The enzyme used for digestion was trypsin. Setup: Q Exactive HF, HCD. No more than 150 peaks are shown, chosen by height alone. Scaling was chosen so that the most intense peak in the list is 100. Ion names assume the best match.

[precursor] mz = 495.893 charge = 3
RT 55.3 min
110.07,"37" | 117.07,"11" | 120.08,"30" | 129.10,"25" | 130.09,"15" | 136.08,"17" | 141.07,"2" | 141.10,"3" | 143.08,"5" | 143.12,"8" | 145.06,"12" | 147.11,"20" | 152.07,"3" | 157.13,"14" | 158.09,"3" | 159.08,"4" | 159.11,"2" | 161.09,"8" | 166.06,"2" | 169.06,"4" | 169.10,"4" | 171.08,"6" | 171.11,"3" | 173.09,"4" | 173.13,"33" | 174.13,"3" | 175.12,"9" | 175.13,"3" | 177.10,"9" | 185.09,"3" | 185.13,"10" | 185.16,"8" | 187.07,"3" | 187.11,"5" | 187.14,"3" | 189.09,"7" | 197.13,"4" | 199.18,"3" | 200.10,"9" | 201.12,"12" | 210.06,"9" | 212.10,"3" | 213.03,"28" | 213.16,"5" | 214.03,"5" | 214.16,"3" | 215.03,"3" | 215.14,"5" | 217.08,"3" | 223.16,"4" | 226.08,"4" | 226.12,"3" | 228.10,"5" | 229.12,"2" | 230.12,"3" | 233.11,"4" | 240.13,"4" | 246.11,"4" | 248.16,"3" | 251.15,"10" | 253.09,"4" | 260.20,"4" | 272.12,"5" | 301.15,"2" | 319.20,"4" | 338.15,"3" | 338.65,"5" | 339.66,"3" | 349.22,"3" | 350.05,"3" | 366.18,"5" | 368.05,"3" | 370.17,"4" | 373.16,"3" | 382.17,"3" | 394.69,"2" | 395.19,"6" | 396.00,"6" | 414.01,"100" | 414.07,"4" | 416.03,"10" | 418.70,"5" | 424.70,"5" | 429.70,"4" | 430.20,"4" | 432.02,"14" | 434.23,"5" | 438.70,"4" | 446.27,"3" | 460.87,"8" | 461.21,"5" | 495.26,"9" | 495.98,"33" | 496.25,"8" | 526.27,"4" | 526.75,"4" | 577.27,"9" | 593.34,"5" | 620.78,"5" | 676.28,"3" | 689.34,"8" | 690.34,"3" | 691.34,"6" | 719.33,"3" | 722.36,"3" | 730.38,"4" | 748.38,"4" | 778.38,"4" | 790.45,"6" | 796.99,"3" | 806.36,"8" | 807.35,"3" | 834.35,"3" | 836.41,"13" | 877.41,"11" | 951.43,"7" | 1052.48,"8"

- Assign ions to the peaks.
  y_2 +DV at 233.11; y_3 +H at 370.17; y_4 +R at 526.27; y_5 +Y at 689.34; y_6 +F at 836.41; y_6(2+) at 418.70; y_7 +D at 951.43; y_8 +T at 1052.48; y_8(2+) at 526.75; y_9(2+) +T at 577.27; y_10(2+) +S at 620.78; b_2 +SG at 145.06; b_3 +T at 246.11; b_3-H2O at 228.10; b_12-NH3(2+) at 676.28; a_2 at 117.07; imm H at 110.07; imm F at 120.08; imm Y at 136.08; y_5 M+1 at 690.34

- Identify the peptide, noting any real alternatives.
  * SGTSTTDFYRHDV (high)